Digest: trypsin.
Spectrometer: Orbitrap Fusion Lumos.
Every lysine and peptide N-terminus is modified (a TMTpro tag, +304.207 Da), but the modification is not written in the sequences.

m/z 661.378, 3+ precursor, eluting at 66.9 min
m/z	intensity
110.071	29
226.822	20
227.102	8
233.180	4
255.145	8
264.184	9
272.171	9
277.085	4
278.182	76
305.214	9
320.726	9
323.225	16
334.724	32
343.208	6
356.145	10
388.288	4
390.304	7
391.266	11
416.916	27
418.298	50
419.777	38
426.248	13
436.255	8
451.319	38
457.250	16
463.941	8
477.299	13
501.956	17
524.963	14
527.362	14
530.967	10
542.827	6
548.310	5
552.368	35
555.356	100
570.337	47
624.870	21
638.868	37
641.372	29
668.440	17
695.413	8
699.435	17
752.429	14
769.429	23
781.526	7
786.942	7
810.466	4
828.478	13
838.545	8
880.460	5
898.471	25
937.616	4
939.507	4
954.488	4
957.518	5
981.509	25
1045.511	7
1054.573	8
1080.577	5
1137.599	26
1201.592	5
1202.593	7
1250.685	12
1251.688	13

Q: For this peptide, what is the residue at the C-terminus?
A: Arginine [R].

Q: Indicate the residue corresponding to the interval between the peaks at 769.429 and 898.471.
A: The gap comes to 129.042. The residue that fits is glutamate (E), residue mass 129.043.

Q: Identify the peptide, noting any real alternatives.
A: LHILGVM[Oxidation]EQAINAPR - 99%

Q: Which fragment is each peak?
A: b2 (555.356); b2^2+ (278.182); b1 (418.298); y5 (570.337); b5^2+ (419.777); b3^2+ (334.724); y6 (641.372); H immonium (110.071); y11-CH4SO (1137.599); y8 (898.471); y9-CH4SO (981.509); y7 (769.429); b3 (668.440); y4 (457.250); a2 (527.362); y12-CH4SO isotope (1251.688); y12-CH4SO (1250.685); b4^2+ (391.266); y2 (272.171); whole tag (305.214); y2-NH3 (255.145); b5 (838.545); b4 (781.526); a1 (390.304); y11 isotope (1202.593); y9 (1045.511); b7^2+ (542.827); y3 (343.208); y11 (1201.592); y10-CH4SO (1080.577); y8-H2O (880.460); b6 (937.616); int M[Oxidation]E (277.085)

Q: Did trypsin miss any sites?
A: Count: 0.